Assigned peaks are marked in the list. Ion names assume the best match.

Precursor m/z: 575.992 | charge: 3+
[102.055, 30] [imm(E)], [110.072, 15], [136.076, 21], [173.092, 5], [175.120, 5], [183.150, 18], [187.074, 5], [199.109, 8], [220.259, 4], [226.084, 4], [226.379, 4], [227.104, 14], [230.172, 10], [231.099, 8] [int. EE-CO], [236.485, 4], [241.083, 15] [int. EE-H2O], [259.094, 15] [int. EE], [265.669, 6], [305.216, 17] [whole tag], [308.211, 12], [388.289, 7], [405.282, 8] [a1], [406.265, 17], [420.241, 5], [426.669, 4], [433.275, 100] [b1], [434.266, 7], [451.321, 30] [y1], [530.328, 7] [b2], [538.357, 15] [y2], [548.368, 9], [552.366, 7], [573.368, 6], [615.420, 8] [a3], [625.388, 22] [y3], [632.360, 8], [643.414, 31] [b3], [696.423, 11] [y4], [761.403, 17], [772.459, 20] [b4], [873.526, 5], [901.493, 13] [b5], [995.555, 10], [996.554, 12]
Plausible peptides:
1. [+304.2071]-QPIEEEASSK[+304.2071] (confidence 0.99)
Chemical formula: C62[13C]14H126N14[15N]4O26; Cleavages seen: 9 of 9; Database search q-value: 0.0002

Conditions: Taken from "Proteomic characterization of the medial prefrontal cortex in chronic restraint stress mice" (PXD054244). Species sampled: Mus musculus. Proteins were cut into peptides with trypsin. Mass spectrometer used: Orbitrap Fusion Lumos.